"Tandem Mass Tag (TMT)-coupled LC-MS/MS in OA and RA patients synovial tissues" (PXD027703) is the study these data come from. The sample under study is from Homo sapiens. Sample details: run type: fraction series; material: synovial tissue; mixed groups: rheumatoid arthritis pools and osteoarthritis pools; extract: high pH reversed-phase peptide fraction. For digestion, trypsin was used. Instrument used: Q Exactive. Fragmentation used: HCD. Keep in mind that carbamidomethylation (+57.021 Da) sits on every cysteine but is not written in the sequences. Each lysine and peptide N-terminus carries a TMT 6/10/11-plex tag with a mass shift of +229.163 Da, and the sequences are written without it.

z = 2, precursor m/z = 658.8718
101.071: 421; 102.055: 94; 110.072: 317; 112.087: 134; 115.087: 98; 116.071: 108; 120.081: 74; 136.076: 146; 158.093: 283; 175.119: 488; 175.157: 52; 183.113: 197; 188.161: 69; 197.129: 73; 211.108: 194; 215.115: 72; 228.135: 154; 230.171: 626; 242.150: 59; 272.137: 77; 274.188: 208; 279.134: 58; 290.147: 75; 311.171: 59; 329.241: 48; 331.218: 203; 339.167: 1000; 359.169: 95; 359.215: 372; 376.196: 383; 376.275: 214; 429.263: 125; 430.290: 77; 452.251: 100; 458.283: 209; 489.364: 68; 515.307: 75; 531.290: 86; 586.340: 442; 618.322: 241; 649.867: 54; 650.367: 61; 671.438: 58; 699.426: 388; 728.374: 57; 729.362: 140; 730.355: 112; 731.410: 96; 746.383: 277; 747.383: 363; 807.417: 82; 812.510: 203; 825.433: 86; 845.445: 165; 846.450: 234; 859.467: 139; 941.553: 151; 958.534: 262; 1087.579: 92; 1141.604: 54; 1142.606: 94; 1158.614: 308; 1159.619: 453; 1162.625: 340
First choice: ENLLLNSER 95%
Monoisotopic mass: 1315.7299 Da | Error: -0.6 ppm | Share of listed intensity explained: 33% | Backbone bonds with an ion: 5 of 8 | Protein: Carbohydrate sulfotransferase 9 (CHST9, Q7L1S5) | Location: 95-103 | Taxon: Homo sapiens
Identified fragments: 175.12 -> y1; 618.32 -> y5; 731.41 -> y6; 958.53 -> y8; 359.22 -> b1; 586.34 -> b3; 699.43 -> b4; 812.51 -> b5; 158.09 -> y1-NH3; 331.22 -> a1; 649.87 -> precursor-H2O++; 102.06 -> Imm-E; 112.09 -> Imm-R-NH3; 230.17 -> cleaved tag; 650.37 -> precursor-H2O++ iso1